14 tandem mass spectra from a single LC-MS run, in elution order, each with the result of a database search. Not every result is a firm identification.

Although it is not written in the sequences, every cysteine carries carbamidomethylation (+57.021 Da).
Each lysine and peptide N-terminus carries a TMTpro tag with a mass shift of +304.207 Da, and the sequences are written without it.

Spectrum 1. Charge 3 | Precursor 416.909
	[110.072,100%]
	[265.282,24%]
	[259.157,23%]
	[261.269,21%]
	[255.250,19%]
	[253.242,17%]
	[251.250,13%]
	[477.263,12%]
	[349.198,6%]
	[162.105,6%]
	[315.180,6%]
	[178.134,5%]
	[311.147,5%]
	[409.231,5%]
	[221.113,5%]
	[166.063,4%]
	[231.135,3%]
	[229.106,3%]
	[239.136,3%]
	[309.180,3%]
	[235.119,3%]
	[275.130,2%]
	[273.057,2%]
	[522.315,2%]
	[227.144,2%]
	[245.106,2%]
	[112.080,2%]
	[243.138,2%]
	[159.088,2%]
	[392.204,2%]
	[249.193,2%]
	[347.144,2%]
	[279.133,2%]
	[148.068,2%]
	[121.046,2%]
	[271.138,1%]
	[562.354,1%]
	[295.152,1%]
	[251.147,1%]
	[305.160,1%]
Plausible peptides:
  GDLHIPHR	weak, 50%
Labelled peaks:
Imm-H	110.072
b2	477.263
y3	409.231
y4	522.315
y3-NH3	392.204
a3	562.354
y2-NH3	295.152

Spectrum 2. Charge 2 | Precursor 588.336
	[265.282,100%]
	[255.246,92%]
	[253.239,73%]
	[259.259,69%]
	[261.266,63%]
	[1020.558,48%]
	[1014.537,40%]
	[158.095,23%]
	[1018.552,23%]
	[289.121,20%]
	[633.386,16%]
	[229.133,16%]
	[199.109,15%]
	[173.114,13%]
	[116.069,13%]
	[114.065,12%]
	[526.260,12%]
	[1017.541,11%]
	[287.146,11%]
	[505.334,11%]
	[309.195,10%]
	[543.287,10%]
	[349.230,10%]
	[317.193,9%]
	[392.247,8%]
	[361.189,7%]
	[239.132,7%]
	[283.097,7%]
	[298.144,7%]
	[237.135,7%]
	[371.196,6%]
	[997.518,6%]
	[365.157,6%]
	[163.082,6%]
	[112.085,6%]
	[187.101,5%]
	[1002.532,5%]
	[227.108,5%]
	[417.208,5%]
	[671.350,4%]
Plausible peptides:
  SLQPEAAR	moderate, 65%
Labelled peaks:
y1-NH3	158.095
b3	633.386
y2-NH3	229.133
y5-NH3	526.260
b2	505.334
y5	543.287
y3	317.193
b1	392.247
y6	671.350

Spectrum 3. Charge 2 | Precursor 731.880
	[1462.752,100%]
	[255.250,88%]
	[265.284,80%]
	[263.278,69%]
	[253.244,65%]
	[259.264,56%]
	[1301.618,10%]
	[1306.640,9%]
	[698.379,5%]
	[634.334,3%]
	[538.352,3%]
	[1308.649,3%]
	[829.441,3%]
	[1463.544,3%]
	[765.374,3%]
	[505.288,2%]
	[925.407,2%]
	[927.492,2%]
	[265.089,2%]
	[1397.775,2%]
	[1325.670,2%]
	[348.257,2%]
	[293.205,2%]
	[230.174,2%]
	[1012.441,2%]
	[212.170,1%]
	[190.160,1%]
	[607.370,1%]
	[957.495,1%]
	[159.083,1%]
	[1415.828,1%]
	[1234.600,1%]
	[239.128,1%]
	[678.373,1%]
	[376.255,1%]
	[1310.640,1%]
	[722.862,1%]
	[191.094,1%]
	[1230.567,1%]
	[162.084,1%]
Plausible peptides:
  AEEMCSK	moderate, 75%
Labelled peaks:
prec	1462.752
y3	698.379
b3	634.334
y2	538.352
b4	765.374
b2	505.288
b5	925.407
a1	348.257
b6	1012.441
b1	376.255
prec-H2O++	722.862

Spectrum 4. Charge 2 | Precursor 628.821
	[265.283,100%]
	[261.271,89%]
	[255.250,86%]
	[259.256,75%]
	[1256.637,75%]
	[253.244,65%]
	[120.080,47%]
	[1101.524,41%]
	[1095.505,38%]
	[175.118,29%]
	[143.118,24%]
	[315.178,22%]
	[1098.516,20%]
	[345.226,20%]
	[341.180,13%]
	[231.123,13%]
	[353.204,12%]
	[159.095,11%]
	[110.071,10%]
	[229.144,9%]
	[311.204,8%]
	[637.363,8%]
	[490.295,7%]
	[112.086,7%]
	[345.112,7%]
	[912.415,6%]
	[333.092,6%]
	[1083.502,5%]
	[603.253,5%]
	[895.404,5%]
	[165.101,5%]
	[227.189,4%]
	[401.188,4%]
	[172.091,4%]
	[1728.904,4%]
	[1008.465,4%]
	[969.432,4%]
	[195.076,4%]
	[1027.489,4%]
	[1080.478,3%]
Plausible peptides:
  GAGFCDGLR	strong, 85%
Labelled peaks:
prec	1256.637
Imm-F	120.080
y1	175.118
y3	345.226
b4	637.363
b3	490.295
Imm-R-NH3	112.086
b6	912.415
y5-NH3	603.253
y8	895.404
b7	969.432

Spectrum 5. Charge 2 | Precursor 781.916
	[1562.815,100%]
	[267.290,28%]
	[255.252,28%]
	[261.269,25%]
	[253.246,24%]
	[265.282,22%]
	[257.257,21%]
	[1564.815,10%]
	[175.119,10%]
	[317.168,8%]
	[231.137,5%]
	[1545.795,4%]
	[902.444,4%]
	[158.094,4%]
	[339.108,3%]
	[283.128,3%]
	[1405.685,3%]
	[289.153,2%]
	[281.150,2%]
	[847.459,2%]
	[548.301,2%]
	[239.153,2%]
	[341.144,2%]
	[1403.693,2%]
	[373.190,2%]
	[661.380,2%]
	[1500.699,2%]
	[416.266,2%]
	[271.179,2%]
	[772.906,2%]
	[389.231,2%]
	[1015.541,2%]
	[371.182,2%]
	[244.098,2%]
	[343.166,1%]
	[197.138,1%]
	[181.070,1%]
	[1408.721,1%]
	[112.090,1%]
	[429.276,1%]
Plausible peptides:
  NEIWANDQIR	moderate, 80%
Labelled peaks:
prec	1562.815
y1	175.119
y7	902.444
y1-NH3	158.094
b4	847.459
b2	548.301
b3	661.380
y3	416.266
y2-NH3	271.179
prec-H2O++	772.906
y8	1015.541

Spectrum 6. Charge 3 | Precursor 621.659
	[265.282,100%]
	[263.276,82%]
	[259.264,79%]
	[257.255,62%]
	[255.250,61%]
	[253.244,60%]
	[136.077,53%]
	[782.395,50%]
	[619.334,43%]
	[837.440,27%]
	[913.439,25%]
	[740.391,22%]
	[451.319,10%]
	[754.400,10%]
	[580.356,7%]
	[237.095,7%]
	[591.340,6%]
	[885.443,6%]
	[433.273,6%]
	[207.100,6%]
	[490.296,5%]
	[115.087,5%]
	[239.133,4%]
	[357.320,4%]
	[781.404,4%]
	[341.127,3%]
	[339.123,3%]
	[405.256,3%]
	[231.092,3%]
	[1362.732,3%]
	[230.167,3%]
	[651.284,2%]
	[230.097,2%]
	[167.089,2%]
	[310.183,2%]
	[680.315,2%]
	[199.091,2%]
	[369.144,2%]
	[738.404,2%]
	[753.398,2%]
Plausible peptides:
  QGEYMIPCEK	very strong, 99%
From protein: Cathepsin D (Ctsd, G3I4W7); Protein's organism: Cricetulus griseus
Labelled peaks:
Imm-Y	136.077
b4	782.395
b3	619.334
y4	837.440
b5	913.439
y3	740.391
y1	451.319
a4	754.400
y2	580.356
a3	591.340
a5	885.443
b1	433.273
b2	490.296

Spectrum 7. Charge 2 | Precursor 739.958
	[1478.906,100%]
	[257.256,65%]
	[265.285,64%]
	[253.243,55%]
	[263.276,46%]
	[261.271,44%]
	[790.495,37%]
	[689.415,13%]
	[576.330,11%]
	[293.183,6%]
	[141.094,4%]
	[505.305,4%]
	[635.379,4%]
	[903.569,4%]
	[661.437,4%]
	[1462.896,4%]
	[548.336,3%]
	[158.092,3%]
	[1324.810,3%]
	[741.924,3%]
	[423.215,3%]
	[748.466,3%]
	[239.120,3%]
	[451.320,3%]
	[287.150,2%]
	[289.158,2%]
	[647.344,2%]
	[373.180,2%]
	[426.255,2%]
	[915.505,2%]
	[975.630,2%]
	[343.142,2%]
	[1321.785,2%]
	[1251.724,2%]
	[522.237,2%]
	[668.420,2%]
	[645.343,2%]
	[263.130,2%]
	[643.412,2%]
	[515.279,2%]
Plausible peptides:
  AEAIPELK	weak, 45%
Labelled peaks:
prec	1478.906
y4	790.495
b4	689.415
b3	576.330
y5	903.569
a3	548.336
y1	451.320
b6	915.505

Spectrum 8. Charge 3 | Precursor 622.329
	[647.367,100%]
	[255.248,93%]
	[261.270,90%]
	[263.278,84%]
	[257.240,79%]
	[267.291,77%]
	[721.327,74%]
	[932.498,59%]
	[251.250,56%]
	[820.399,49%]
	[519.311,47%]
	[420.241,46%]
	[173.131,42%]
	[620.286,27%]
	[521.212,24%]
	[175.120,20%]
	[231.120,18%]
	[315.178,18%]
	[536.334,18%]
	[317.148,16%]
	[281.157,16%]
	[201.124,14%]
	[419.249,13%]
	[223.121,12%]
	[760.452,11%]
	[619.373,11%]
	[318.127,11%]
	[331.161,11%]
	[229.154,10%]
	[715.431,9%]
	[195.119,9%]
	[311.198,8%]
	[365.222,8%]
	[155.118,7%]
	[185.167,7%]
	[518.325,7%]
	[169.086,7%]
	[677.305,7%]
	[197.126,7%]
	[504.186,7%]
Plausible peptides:
  DVQIGDIVTVGECR	very strong, 99%
Labelled peaks:
b3	647.367
y6	721.327
b6	932.498
y7	820.399
b2	519.311
b1	420.241
y5	620.286
y4	521.212
y1	175.120
b4	760.452
a3	619.373
y2-NH3	318.127
y4-NH3	504.186

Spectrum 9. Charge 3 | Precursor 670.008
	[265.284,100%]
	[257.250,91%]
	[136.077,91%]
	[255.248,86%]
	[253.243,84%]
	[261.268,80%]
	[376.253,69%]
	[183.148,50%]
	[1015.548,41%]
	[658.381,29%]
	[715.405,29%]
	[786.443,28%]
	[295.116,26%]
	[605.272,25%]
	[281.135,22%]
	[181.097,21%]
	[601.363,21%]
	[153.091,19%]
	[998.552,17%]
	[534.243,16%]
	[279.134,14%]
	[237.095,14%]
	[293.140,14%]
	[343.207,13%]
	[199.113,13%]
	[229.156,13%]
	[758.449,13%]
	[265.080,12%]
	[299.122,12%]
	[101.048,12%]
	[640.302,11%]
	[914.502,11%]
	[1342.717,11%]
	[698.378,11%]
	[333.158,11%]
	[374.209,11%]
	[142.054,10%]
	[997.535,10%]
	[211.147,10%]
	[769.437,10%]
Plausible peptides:
  APQGGAQTPLYCALQE	strong, 90%
Labelled peaks:
Imm-Y	136.077
b1	376.253
b8	1015.548
b4	658.381
b5	715.405
b6	786.443
internal-PLYCA	605.272
b3	601.363
a6	758.449
b7	914.502
b5-NH3	698.378
internal-PLY	374.209
b8-H2O	997.535

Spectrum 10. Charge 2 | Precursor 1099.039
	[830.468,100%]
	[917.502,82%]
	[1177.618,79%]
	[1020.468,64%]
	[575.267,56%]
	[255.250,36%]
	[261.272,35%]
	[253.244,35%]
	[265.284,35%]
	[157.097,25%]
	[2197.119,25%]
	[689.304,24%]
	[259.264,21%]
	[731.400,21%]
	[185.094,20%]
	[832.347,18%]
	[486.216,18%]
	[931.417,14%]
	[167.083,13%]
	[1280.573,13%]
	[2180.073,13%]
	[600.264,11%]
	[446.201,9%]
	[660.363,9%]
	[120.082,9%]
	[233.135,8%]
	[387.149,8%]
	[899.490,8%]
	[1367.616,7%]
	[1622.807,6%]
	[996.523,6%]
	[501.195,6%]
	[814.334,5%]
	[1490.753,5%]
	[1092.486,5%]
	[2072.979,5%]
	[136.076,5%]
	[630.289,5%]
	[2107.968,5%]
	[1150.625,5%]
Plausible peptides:
  GGPGSAVSPYPSFNPSSDVA	strong, 90%
Labelled peaks:
b7	830.468
b8	917.502
b10	1177.618
y10	1020.468
y6	575.267
internal-SP-CO	157.097
y7	689.304
b6	731.400
internal-SP	185.094
internal-PSSDV	486.216
internal-SP-H2O	167.083
y12	1280.573
internal-PSFN	446.201
b5	660.363
Imm-F	120.082
internal-PSSD	387.149
b8-H2O	899.490
y13	1367.616
b14	1622.807
b13-H2O	1490.753
Imm-Y	136.076
internal-PSFNPS	630.289

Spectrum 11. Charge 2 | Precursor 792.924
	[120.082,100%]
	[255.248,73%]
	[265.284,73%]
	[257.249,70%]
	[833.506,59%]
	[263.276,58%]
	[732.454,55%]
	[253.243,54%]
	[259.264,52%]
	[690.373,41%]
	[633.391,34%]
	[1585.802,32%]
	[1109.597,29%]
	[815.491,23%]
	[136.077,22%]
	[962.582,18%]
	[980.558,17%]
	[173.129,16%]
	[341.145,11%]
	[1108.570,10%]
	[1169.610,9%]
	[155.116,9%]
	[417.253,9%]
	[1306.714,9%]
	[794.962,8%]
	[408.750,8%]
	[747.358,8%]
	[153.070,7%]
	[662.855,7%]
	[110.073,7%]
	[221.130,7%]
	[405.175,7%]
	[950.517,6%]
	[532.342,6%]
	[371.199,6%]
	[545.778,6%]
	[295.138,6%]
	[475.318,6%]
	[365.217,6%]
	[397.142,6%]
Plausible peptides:
  GIGTVTFEQSIE	very strong, 99%
Labelled peaks:
Imm-F	120.082
b6	833.506
b5	732.454
b4	633.391
b8	1109.597
b6-H2O	815.491
b7-H2O	962.582
b7	980.558
b10-H2O	1306.714
internal-FEQ	405.175
b3	532.342
b2	475.318

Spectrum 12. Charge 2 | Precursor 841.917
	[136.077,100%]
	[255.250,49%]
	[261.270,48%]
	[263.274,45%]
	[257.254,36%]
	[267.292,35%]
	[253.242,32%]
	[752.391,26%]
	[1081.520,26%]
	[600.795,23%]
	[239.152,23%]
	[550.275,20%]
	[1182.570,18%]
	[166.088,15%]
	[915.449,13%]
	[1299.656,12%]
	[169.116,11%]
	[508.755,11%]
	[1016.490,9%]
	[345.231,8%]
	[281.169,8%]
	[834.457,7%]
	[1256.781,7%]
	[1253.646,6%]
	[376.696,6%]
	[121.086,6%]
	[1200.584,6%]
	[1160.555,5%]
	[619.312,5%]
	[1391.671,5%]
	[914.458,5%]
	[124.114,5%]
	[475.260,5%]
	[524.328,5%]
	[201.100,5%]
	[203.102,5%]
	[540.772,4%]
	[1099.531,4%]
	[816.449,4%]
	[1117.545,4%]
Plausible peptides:
  FAGGDYTTTVEAF	strong, 85%
Labelled peaks:
Imm-Y	136.077
b5	752.391
y1	166.088
b6	915.449
b10-H2O	1299.656
b7	1016.490
b9-H2O	1200.584
b8-H2O	1099.531
b8	1117.545

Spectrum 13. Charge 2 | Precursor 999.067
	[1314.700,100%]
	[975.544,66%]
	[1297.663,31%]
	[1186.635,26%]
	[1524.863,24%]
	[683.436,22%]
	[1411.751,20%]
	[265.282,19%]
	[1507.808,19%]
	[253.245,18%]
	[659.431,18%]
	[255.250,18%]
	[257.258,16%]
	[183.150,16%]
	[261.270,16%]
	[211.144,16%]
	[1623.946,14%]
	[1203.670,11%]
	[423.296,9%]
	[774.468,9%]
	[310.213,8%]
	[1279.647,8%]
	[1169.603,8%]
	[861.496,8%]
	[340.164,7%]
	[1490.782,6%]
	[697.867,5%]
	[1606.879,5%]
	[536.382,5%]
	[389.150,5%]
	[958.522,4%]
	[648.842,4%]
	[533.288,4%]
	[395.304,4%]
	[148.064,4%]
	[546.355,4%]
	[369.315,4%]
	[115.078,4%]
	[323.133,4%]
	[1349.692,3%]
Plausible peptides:
  QLIDSNPNQPLVILE	very strong, 99%
From protein: Alanine--tRNA ligase (Aars1, G3IG23); Protein's organism: Cricetulus griseus
Labelled peaks:
b9	1314.700
b6	975.544
b9-NH3	1297.663
b8	1186.635
b11	1524.863
y6	683.436
b10	1411.751
b11-NH3	1507.808
b3	659.431
internal-PL-CO	183.150
internal-PL	211.144
internal-PLVI	423.296
b4	774.468
internal-PLV	310.213
b8-NH3	1169.603
b5	861.496
internal-PNQ	340.164
b12-NH3	1606.879
internal-PLVIL	536.382
b6-NH3	958.522
b2	546.355

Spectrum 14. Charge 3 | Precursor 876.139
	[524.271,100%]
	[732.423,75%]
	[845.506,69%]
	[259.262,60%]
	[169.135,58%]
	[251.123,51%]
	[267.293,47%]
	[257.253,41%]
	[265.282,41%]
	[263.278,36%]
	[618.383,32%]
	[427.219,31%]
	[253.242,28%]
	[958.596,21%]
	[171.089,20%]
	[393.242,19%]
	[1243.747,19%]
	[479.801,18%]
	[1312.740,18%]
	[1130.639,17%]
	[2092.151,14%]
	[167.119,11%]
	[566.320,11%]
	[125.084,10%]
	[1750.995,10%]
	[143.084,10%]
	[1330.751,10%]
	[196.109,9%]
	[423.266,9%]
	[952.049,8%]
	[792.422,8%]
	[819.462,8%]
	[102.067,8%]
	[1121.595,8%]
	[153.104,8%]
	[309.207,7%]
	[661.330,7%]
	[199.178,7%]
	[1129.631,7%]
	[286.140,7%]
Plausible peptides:
  EALNIIGDISTSTVSTPVPPPVD	strong, 90%
Labelled peaks:
y5	524.271
b4	732.423
b5	845.506
b3	618.383
y4	427.219
b6	958.596
b10-H2O	1312.740
b8	1130.639
b10	1330.751
internal-IGD	286.140

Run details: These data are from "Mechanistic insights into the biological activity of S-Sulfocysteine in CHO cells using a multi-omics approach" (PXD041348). The specimen is from Cricetulus griseus. Digestion was done with trypsin. Measurements were performed with timsTOF Pro as the instrument.